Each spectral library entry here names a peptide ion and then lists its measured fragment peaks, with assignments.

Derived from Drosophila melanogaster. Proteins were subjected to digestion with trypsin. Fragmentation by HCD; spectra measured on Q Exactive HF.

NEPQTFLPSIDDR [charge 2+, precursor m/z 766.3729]
(101.071, 1362) <imm Q>
(102.055, 759) <imm E>
(104.053, 712)
(110.072, 6054)
(115.087, 1254)
(120.081, 2440) <imm F>
(127.040, 1001)
(129.102, 4284)
(130.086, 806)
(136.076, 2065)
(143.082, 6493)
(143.118, 789)
(145.097, 1137)
(147.113, 1431)
(155.081, 1689)
(157.097, 1261)
(159.092, 705)
(169.097, 850)
(171.076, 9999)
(175.119, 3603) <y1>
(185.092, 2015)
(185.165, 750)
(186.123, 851)
(188.103, 695)
(198.124, 813)
(204.134, 824)
(213.160, 756)
(216.098, 1304) <a2>
(226.084, 768) <b2-H2O>
(226.118, 3947)
(228.134, 752)
(244.093, 874) <b2>
(244.129, 699)
(254.114, 1560)
(256.165, 1924)
(258.108, 773)
(272.124, 1276)
(284.161, 1622)
(285.119, 1108)
(290.146, 2470) <y2>
(309.155, 804) <internal PQT-H2O>
(317.182, 2585)
(327.168, 1512) <internal PQT>
(341.146, 680) <b3>
(373.135, 1684)
(424.179, 697)
(447.184, 1276)
(558.214, 1034)
(601.294, 3794)
(636.318, 806) <y11-NH3++>
(644.828, 740) <y11++>
(702.342, 6303) <y6>
(788.035, 765)
(788.370, 1399)
(790.702, 953)
(790.868, 1136)
(815.425, 1910) <y7>
(823.381, 724)
(868.454, 1310)
(927.433, 704)
(948.839, 799)
(962.495, 1872) <y8>
(1063.544, 2978) <y9>
(1288.661, 995) <y11>
Est. probability: 0.99

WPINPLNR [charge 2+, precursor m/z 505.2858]
(101.071, 644)
(102.055, 480)
(104.053, 635)
(106.050, 734)
(110.072, 3503)
(112.087, 469) <imm R-NH3>
(120.081, 9999)
(129.102, 2475)
(130.065, 1384)
(130.086, 673)
(132.081, 1470)
(136.076, 3947)
(141.102, 1293)
(145.097, 521)
(147.113, 851)
(158.092, 732) <y1-NH3>
(159.092, 6074) <imm W>
(170.060, 7782)
(173.129, 1231)
(175.119, 3071) <y1>
(177.102, 1505)
(183.113, 474)
(183.149, 3134)
(201.123, 884)
(205.097, 873)
(211.144, 1297)
(223.107, 1300)
(228.134, 583)
(233.165, 1324)
(239.117, 1056)
(249.160, 1051)
(256.144, 690) <a2>
(272.175, 539)
(284.138, 605) <b2>
(288.203, 1888)
(290.149, 550)
(324.147, 549)
(325.187, 1377) <internal PIN>
(352.201, 991)
(397.223, 510) <b3>
(401.287, 524)
(412.242, 918) <y7++>
(458.671, 562)
(459.172, 681)
(482.273, 806) <y4-NH3>
(493.684, 480)
(499.300, 4628) <y4>
(502.189, 501)
(502.694, 774)
(508.287, 893)
(515.329, 525)
(537.723, 551)
(581.378, 856)
(594.374, 945)
(596.316, 653) <y5-NH3>
(613.341, 5561) <y5>
(621.234, 765)
(671.352, 2296)
(726.427, 2995) <y6>
(736.413, 847)
(823.478, 6161) <y7>
(825.496, 579)
(878.484, 575)
(942.472, 608)
Est. probability: 0.98